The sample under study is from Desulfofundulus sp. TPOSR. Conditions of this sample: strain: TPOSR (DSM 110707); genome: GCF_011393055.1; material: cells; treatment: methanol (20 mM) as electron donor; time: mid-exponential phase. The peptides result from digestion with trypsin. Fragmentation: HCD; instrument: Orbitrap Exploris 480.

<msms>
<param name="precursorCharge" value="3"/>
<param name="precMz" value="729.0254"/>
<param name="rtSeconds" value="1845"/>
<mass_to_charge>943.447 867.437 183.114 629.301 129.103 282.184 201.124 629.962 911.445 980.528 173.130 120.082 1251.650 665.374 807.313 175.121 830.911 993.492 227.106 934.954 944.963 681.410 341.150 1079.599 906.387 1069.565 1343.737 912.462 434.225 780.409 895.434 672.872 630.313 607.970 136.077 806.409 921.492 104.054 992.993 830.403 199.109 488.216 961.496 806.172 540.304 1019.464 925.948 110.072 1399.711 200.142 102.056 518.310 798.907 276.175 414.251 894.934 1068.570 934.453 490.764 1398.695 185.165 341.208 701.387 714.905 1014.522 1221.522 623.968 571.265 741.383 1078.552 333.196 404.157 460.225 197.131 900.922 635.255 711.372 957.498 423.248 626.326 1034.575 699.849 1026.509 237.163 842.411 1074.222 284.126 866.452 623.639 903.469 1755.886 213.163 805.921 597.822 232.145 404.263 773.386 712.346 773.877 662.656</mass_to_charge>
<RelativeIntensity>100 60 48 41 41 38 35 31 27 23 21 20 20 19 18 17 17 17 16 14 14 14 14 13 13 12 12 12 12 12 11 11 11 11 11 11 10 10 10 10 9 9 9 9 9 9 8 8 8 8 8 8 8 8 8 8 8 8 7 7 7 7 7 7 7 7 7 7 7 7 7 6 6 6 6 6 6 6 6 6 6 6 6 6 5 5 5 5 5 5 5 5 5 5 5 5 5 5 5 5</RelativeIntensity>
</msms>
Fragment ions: y1 +R at 175.121, y3 +TK at 404.263, y4 +N at 518.310, y5 +F at 665.374, y5^2+ at 333.196, y6 +D at 780.409, y7 +S at 867.437, y7^2+ at 434.225, y8 +I at 980.528, y8^2+ at 490.764, y9 +V at 1079.599, y9^2+ at 540.304, y10^2+ +D at 597.822, y11 +G at 1251.650, y11^2+ at 626.326, y12 +M(ox) at 1398.695, y12^2+ at 699.849, y13^2+ +F at 773.386, y14^2+ +N at 830.403, y15^2+ +E at 894.934, y16^2+ +P at 943.447, y16^3+ at 629.301, y17^2+ +V at 992.993, b2 +VT at 201.124, y13-CH4SO^2+ at 741.383, y16-H2O^2+ at 934.453, y16-NH3^2+ at 934.954, b2-H2O at 183.114, b3-H2O at 282.184, a2 at 173.130, internal VI-CO at 185.165, internal VP at 197.131, internal PE-CO at 199.109, internal VI at 213.163, internal PE at 227.106, internal PEN at 341.150, internal PENFM(ox) at 635.255, imm E at 102.056, imm M at 104.054, imm F at 120.082, y14^2+ 13C at 830.911, y15^2+ 13C at 895.434, y17^2+ 13C at 993.492
Best hit: VTVPENFM(ox)GDVISDFNTKR
Chance of being right: 0.99
Modified residues: oxidation on M8; Elemental formula: C95H149N25O32S; Calculated monoisotopic mass: 2184.0521 Da; Mass error: +1.0 ppm; Bond coverage: 16 of 18; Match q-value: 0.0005; From protein: Elongation factor G (SAMN02745219_00901, A0A1M6DGA6); Precursor neutral mass: 2184.054 Da; Peptide ends: one end was not made by the enzyme; Order not shown by the fragments: V1-T2, T17-K18